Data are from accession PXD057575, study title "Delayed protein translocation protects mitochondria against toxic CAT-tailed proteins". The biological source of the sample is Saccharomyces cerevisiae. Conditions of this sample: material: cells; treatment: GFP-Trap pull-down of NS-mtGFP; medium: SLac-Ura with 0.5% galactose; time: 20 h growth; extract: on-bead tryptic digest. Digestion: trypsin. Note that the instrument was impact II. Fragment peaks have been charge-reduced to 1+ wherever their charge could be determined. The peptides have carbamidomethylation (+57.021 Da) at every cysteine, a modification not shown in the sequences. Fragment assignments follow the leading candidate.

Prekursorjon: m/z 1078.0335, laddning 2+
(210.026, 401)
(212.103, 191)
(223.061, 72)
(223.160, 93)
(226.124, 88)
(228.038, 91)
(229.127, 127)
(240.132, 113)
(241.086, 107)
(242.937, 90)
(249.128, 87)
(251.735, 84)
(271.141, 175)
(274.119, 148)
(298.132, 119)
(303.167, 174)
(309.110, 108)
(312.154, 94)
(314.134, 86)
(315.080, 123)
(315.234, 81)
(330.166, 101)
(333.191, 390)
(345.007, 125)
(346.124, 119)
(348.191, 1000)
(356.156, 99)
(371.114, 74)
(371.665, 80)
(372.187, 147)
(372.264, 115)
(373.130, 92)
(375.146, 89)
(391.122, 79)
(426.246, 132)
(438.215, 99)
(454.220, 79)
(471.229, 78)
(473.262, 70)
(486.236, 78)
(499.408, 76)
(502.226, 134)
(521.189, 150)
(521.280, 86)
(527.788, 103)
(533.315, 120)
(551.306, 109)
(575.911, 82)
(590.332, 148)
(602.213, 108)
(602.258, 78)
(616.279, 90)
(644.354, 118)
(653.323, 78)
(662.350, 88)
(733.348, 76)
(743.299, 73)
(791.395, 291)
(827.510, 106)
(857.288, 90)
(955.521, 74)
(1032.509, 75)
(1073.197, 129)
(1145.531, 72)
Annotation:
y2: 333.191
y4: 533.315
y5: 662.350
y6: 791.395
b3: 348.191
y9-NH3: 1145.531
internal-VGN: 271.141
internal-ESL-H2O: 312.154
internal-ESL: 330.166
internal-EES: 346.124
internal-DFEE: 521.189
Best hit: SIFVGNLDFEEIEESLWK [probable]
Modified residues: none; Molecular formula: C100H147N21O32; Calculated monoisotopic mass: 2154.0521 Da; Explained intensity: 31%; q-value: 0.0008; Neutral mass: 2154.052 Da